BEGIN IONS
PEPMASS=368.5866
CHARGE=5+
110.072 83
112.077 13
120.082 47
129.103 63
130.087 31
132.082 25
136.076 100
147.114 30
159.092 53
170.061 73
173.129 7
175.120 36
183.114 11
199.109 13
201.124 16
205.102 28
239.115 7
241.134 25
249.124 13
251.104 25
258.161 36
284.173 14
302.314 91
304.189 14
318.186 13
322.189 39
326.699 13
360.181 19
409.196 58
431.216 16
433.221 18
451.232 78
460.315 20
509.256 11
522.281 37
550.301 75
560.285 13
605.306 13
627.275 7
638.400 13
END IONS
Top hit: HRDILQDYTHEFHK (confidence 90%)
Molecular formula: C82H119N25O24 | Precursor error: +5.8 ppm | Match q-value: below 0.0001
Explained peaks:
mz,ion
147.114,y1
284.173,y2
560.285,y4
409.196,b3
205.102,b3^2+
522.281,b4
318.186,b5^2+
129.103,y1-H2O
130.087,y1-NH3
431.216,b7-NH3^2+
110.072,immonium H
120.082,immonium F
136.076,immonium Y

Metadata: The sample derives from Bos taurus. Experimental condition: material: in vitro matured oocytes (pool of 200). Digestion protease: trypsin. Mass spectrometer: Q Exactive.